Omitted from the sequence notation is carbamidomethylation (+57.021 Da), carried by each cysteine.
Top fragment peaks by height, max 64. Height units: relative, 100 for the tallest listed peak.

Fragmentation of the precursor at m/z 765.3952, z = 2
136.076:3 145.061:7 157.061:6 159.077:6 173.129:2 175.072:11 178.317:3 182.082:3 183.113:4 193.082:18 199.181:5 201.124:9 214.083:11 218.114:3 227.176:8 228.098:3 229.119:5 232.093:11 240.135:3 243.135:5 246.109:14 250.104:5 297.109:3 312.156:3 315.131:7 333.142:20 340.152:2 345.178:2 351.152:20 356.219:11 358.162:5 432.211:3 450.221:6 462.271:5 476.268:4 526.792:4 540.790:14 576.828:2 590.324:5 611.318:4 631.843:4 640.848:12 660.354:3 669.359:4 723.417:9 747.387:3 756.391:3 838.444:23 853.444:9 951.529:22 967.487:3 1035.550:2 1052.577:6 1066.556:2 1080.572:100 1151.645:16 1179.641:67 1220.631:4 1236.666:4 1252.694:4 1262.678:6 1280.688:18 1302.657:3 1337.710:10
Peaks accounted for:
m/z 193.082: y2+ +SS
m/z 250.104: y3+ +G
m/z 351.152: y4+ +T
m/z 450.221: y5+ +V
m/z 1302.657: y12+
m/z 723.417: b7+
m/z 838.444: b8+ +D
m/z 951.529: b9+ +L
m/z 476.268: b9++
m/z 1080.572: b10+ +E
m/z 540.790: b10++
m/z 1179.641: b11+ +V
m/z 590.324: b11++
m/z 1280.688: b12+ +T
m/z 640.848: b12++
m/z 1337.710: b13+ +G
m/z 669.359: b13++
m/z 175.072: y2-H2O+
m/z 232.093: y3-H2O+
m/z 333.142: y4-H2O+
m/z 432.211: y5-H2O+
m/z 1262.678: b12-H2O+
m/z 631.843: b12-H2O++
m/z 660.354: b13-H2O++
m/z 1052.577: a10+
m/z 1151.645: a11+
m/z 1252.694: a12+
m/z 756.391: precursor-H2O++
m/z 145.061: internal GS
m/z 159.077: internal TG
m/z 173.129: internal VT-CO
m/z 183.113: internal VT-H2O
m/z 201.124: internal VT
m/z 228.098: internal TGS-H2O
m/z 229.119: internal DL
m/z 243.135: internal LE
m/z 246.109: internal TGS
m/z 340.152: internal LED-H2O
m/z 345.178: internal VTGS
m/z 358.162: internal LED
m/z 611.318: internal PRLED
Possible sequences:
1. GGLPRLEDLEVTGSS (firm, 99%)
Matched intensity: 82%; Bonds covered: 8 of 14; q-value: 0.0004; Protein match: Carboxypeptidase N subunit 2 (CPN2, P22792); Species: Homo sapiens

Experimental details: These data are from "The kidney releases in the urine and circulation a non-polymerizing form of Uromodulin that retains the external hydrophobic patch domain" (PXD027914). In terms of species, the sample is from Homo sapiens. Sample details: method: Orbitrap Fusion Lumos, chymotrypsin digest, EThcD. Proteins were proteolysed with chymotrypsin. Ions fragmented via HCD.